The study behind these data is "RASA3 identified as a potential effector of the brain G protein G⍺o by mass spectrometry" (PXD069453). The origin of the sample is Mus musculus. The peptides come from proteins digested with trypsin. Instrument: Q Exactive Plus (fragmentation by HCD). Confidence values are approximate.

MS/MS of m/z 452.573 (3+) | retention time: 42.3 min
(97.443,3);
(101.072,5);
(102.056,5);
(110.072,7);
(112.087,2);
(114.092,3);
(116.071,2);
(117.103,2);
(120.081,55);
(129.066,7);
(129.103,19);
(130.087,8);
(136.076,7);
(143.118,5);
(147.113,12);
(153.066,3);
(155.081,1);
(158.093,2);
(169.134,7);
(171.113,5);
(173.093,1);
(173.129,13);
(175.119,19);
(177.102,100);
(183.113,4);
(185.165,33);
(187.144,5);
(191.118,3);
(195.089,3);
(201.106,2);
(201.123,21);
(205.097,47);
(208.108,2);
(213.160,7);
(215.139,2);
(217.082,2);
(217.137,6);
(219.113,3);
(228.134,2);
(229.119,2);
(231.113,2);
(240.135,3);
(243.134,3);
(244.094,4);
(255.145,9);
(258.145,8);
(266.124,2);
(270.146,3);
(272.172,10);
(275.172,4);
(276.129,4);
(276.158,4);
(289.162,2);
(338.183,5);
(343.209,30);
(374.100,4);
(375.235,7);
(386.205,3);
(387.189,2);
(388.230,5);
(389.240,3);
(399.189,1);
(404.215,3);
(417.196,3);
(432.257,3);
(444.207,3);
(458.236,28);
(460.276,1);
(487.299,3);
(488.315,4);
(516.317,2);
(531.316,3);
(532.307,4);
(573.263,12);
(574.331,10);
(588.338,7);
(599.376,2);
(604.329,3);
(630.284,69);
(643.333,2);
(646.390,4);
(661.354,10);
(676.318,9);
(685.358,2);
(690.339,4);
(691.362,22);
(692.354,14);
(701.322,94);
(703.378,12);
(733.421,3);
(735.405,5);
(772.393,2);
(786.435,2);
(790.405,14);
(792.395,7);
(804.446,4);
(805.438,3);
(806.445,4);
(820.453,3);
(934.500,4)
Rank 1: VQGHNSSGTLSIR
Estimated confidence: probable, 90%
Molecular formula: C55H94N20O20 | Monoisotopic mass: 1354.6953 Da | Share of listed intensity explained: 7% | Source protein: Astrotactin-1 (Astn1, Q61137) | Location: 222-234 | Organism: Mus musculus | Precursor neutral mass: 1354.697 Da
Ions assigned: {"y1+": 175.12, "y3+": 375.24, "y4+": 488.32, "y6+": 646.39, "y7+": 733.42, "y8+": 820.45, "y9+": 934.50, "b2+": 228.13, "y1-NH3+": 158.09, "imm(Q)": 101.07, "imm(H)": 110.07, "imm(R-NH3)": 112.09}